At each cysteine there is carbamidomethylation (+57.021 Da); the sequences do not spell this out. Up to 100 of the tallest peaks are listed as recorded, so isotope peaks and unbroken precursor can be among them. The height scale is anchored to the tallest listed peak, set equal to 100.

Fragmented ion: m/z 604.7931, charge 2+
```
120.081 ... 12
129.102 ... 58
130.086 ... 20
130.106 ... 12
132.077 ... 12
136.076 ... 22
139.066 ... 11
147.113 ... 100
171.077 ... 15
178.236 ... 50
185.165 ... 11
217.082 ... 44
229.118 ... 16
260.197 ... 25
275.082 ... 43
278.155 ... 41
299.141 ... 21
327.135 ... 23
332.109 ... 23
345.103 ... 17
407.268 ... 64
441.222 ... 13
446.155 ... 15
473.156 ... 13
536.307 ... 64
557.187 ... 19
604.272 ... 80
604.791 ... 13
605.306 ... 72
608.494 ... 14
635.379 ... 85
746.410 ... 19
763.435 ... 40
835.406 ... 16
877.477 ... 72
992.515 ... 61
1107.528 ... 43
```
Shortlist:
  TN[+0.9840]DNQVEFLK (99%)
PTMs: deamidation on N2
Molecular formula: C52H81N13O20
Monoisotopic mass: 1207.5721 Da
Mass error: -0.4 ppm
Explained intensity: 64%
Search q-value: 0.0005
Source protein: Nuclear pore complex protein Nup85 (LOC113492237, A0A7E5VAW0)
Location: 101-110
Fragment matches:
* 120.081 = imm. F
* 129.102 = y1-H2O+
* 130.086 = y1-NH3+
* 130.106 = y1-H2O+ iso1
* 147.113 = y1+
* 217.082 = b2+
* 229.118 = int(VE)
* 260.197 = y2+
* 332.109 = b3+
* 345.103 = int(N[+0.9840]DN)
* 407.268 = y3+
* 446.155 = b4+
* 536.307 = y4+
* 557.187 = b5-NH3+
* 604.791 = p++
* 635.379 = y5+
* 746.410 = y6-NH3+
* 763.435 = y6+
* 877.477 = y7+
* 992.515 = y8+
* 1107.528 = y9+

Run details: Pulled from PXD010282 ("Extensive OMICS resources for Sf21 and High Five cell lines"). Species in the dataset: Spodoptera frugiperda and Trichoplusia ni. Sample details: strain: High Five; material: cells; extract: tryptic peptides, high pH reversed-phase prefractionated; method: MaxQuant Andromeda peak list, HCD FTMS. Digestion protease: trypsin. Fragments with a clear isotope pattern were recalculated as singly charged ions.